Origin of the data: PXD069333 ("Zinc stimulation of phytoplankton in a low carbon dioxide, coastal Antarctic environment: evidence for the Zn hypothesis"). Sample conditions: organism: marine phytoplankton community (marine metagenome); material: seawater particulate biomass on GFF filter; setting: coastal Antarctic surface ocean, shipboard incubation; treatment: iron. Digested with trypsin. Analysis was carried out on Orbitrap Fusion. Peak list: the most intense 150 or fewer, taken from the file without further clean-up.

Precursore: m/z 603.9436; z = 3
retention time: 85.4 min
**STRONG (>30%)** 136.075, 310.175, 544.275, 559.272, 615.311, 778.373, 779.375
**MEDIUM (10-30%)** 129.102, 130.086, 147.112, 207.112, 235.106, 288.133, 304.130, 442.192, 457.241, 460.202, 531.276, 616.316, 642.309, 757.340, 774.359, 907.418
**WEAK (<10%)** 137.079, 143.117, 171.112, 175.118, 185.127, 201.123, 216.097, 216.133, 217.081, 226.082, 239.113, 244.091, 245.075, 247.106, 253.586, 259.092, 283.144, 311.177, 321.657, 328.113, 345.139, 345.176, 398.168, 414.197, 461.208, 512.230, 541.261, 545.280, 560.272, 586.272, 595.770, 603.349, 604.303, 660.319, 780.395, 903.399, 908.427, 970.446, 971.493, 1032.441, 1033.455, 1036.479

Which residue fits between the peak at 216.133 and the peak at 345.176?
The residue mass of glutamate (E) is 129.043, which matches the gap of 129.043.

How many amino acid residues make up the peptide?
It contains 15 residues.

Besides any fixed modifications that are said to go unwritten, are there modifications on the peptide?
No modifications to list.

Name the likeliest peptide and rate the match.
#1 KSEDVTNEEYASFYK (99%)

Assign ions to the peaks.
y1-H2O (129.10); y1-NH3 (130.09); immonium Y (136.08); immonium Y isotope (137.08); y1 (147.11); int(VT) (201.12); int(YA-CO) (207.11); int(TN) (216.10); b2 (216.13); int(SE) (217.08); int(NE-H2O) (226.08); int(YA) (235.11); int(NE) (244.09); int(ED) (245.08); int(EE) (259.09); y2 (310.18); y2 isotope (311.18); b6-H2O++ (321.66); int(TNE) (345.14); b3 (345.18); int(SFY) (398.17); b4-H2O (442.19); y3 (457.24); b4 (460.20); b4 isotope (461.21); a5 (531.28); b5-H2O (541.26); y4 (544.28); y4 isotope (545.28); b5 (559.27); b5 isotope (560.27); y5 (615.31); y5 isotope (616.32); b6-H2O (642.31); b6 (660.32); b7-NH3 (757.34); b7 (774.36); y6 (778.37); y6 isotope (779.38); b8 (903.40); y7 (907.42); y7 isotope (908.43); b9 (1032.44)